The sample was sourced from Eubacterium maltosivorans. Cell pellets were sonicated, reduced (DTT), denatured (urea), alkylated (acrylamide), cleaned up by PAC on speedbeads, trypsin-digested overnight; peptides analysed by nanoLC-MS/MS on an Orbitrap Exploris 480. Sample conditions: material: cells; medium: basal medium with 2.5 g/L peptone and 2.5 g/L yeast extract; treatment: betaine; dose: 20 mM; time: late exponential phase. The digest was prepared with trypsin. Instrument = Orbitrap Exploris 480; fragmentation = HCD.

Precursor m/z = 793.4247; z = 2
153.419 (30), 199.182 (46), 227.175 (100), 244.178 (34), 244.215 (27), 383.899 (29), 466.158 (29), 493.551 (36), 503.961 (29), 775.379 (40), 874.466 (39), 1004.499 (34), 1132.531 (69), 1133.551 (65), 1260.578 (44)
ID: ILVQEEVADELAEK (fairly confident)
Formula: C69H116N16O26
Monoisotopic mass: 1584.8247 Da
Error: +6.4 ppm
Intensity explained: 46%
Cleavages seen: 4 of 13
Source protein: NADP-dependent glyceraldehyde-3-phosphate dehydrogenase (CPZ25_001000, A0A4P9C3U5)
Protein positions: 305-318
Organism: Eubacterium maltosivorans
Order not fixed by the main ion series: E5-V7, A8-K14
What each peak is: 775.379 y7 | 1132.531 y10 | 1260.578 y11 | 227.175 b2 | 199.182 a2